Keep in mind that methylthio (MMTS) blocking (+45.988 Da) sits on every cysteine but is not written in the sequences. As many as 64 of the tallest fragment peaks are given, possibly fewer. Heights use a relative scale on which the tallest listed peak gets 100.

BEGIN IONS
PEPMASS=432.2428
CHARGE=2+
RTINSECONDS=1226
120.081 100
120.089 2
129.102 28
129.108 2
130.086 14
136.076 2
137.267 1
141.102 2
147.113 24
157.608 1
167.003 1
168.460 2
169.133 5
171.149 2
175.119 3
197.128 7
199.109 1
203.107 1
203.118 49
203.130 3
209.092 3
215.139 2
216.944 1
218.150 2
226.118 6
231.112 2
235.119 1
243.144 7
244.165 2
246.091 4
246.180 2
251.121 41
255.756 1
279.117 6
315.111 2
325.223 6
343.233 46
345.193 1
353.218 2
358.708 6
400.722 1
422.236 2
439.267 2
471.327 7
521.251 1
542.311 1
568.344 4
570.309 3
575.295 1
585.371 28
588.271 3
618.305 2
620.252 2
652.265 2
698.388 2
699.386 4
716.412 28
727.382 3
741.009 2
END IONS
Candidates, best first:
1. FMNKPVK (confident, 99%)
Modified residues: none; Chemical formula: C40H66N10O9S; Monoisotopic mass: 862.4735 Da; Intensity explained: 75%; Bond coverage: 6 of 6; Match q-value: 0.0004; From protein: RNA helicase (AXG93_3661s1020, A0A176VKJ8); Position in protein: 282-288; Organism: Marchantia polymorpha
Fragment matches: 120.081 -> imm. F; 129.102 -> y1-H2O+; 130.086 -> y1-NH3+; 147.113 -> y1+; 169.133 -> int(PV-CO); 197.128 -> int(PV); 243.144 -> int(NK); 246.091 -> int(MN); 246.180 -> y2+; 251.121 -> a2+; 279.117 -> b2+; 325.223 -> y3-H2O+; 343.233 -> y3+; 358.708 -> y6++; 439.267 -> int(NKPV); 471.327 -> y4+; 521.251 -> b4+; 568.344 -> y5-NH3+; 585.371 -> y5+; 618.305 -> b5+; 699.386 -> y6-NH3+; 716.412 -> y6+

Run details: Source species: Marchantia polymorpha. The enzyme used for digestion was trypsin. Measured on Orbitrap Exploris 480 (HCD).